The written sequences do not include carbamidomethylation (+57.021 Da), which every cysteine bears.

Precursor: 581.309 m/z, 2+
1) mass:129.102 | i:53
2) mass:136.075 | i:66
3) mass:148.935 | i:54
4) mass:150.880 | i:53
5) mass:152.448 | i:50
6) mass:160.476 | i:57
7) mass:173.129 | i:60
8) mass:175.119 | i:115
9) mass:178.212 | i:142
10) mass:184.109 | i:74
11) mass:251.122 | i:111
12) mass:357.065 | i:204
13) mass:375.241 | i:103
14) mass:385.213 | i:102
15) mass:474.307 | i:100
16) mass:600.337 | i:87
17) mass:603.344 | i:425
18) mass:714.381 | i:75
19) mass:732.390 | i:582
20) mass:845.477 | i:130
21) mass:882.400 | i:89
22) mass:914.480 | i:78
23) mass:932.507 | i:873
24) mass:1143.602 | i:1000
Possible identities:
  QTSLEEVTVR [50%]
  QTSIEEVTVR [50%]
Leucine and isoleucine cannot be told apart here.
Neutral mass: 1160.603 Da
Fragment annotation, taking the likeliest candidate:
175.119	y1
375.241	y3
474.307	y4
603.344	y5
714.381	y6-H2O
732.390	y6
845.477	y7
914.480	y8-H2O
932.507	y8

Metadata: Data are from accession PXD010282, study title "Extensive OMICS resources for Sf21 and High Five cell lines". Species listed for the study: Spodoptera frugiperda and Trichoplusia ni. Conditions of this sample: strain: High Five; material: cells; extract: tryptic peptides, high pH reversed-phase prefractionated; method: MaxQuant Andromeda peak list, HCD FTMS. Proteins were proteolysed with trypsin. Charge deconvolution was applied to those fragments whose charge was readable.